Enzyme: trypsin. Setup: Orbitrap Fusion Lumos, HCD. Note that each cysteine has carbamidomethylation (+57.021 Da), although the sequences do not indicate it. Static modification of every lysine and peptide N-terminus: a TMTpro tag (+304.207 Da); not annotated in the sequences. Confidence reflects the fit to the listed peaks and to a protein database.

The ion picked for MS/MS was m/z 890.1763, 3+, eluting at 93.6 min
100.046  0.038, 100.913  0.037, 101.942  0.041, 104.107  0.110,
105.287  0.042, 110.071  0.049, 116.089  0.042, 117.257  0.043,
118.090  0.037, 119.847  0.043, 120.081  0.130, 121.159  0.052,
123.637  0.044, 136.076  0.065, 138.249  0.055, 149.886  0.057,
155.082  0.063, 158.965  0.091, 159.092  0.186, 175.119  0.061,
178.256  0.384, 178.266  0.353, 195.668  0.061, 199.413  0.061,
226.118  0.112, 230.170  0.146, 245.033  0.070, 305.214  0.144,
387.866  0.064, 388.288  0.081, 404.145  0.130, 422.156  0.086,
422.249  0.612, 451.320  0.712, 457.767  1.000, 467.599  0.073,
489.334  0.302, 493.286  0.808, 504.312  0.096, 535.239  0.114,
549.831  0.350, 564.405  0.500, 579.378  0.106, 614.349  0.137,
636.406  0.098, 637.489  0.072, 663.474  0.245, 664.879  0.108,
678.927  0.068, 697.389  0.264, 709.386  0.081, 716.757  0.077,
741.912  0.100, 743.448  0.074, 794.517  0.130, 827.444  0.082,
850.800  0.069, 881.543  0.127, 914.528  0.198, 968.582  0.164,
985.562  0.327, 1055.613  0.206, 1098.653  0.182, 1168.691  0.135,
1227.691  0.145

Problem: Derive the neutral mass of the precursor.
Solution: 2667.507 Da [(m/z − 1.00728) × 3].

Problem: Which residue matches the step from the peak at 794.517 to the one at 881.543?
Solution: Spacing 87.026 -> serine (S), residue mass 87.032.

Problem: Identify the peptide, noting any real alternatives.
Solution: ALPQEAAIETTAISSSMVIK (confidence 0.99)

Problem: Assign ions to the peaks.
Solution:
451.32: y1
564.41: y2
985.56: b7
489.33: b2
663.47: y3
1055.61: y7
914.53: b6
1098.65: b8
968.58: y6
1227.69: b9
305.21: tag ion
1168.69: y8
794.52: y4
881.54: y5

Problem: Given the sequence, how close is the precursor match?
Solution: Theoretical m/z = 890.1744, thus error = +2.1 ppm.

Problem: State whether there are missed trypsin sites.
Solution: None were missed.

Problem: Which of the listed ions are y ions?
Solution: y1, y2, y3, y4, y5, y6, y7 and y8.

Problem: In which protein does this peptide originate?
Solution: Titin (Ttn, A2ASS6), residues 18353 to 18372.